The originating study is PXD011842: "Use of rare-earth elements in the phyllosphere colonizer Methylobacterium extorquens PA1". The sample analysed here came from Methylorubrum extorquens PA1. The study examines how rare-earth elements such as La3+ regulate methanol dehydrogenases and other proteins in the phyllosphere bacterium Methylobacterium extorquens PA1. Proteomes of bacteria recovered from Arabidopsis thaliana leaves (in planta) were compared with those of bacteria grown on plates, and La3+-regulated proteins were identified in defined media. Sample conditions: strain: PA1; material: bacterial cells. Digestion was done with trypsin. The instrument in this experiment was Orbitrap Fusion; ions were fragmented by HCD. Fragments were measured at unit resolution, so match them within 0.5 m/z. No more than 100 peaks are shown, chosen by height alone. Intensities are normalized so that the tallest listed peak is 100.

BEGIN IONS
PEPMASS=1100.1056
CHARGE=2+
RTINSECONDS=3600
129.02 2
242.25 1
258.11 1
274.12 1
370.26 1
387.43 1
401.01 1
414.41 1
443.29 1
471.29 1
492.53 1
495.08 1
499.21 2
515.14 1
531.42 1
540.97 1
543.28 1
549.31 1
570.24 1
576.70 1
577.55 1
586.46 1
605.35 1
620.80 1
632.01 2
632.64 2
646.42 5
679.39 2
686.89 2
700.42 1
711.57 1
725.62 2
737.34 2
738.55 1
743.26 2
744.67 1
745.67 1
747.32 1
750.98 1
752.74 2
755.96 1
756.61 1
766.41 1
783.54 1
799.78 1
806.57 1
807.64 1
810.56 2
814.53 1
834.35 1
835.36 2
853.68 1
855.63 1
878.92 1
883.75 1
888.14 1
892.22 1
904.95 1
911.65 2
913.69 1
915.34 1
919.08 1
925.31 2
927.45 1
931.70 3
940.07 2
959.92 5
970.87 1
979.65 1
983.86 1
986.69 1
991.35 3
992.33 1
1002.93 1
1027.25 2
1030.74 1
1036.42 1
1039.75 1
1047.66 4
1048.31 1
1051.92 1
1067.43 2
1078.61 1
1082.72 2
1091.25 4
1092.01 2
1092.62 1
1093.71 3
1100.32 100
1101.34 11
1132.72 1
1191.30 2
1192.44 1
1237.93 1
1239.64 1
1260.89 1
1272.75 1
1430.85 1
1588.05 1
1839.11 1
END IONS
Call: LQGAEIAMINKVPMRADTLK
Confidence: probable
PTMs: none; Formula: C95H167N27O28S2; Error: +2.3 ppm; Bonds covered: 11 of 19; Observed mass: 2198.197 Da
Peak labels: [(834.35, "y7"), (931.70, "y8"), (1030.74, "y9"), (1272.75, "y11"), (1588.05, "y14"), (979.65, "y18++"), (242.25, "b2"), (370.26, "b4"), (499.21, "b5"), (814.53, "b8"), (927.45, "b9"), (1839.11, "b17"), (1027.25, "b19++"), (129.02, "y1-H2O"), (471.29, "a5"), (1091.25, "parent-H2O++")]